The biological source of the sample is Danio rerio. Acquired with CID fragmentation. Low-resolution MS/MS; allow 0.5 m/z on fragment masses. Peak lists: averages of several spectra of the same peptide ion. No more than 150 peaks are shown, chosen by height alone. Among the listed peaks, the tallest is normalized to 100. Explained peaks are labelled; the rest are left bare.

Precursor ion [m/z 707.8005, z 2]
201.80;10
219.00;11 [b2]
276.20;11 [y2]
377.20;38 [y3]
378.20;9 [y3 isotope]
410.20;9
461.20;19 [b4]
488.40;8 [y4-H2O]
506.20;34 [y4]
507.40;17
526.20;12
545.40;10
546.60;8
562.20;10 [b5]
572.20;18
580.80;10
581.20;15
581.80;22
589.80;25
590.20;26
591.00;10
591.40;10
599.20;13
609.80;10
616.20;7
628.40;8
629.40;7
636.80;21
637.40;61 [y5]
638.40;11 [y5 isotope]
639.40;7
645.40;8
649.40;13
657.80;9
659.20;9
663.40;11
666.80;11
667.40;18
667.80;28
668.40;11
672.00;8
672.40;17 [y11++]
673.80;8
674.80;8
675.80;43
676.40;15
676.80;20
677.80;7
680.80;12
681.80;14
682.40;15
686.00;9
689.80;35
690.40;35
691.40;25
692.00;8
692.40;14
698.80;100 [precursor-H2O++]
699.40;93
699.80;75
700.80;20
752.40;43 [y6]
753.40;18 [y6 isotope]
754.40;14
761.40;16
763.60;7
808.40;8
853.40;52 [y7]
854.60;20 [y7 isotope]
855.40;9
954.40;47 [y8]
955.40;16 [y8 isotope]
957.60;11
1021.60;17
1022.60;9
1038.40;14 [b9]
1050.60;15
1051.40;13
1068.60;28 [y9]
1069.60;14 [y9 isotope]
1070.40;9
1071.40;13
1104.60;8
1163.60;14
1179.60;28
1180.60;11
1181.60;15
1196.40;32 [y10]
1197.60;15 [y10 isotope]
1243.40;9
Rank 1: AM[Oxidation]QNTTDMETTR - confident
Modified residues: oxidation on M2; Explained intensity: 37%; From protein: Junction plakoglobin a (jupa, Q9PVF7); Residues: 181-192; Taxon: Danio rerio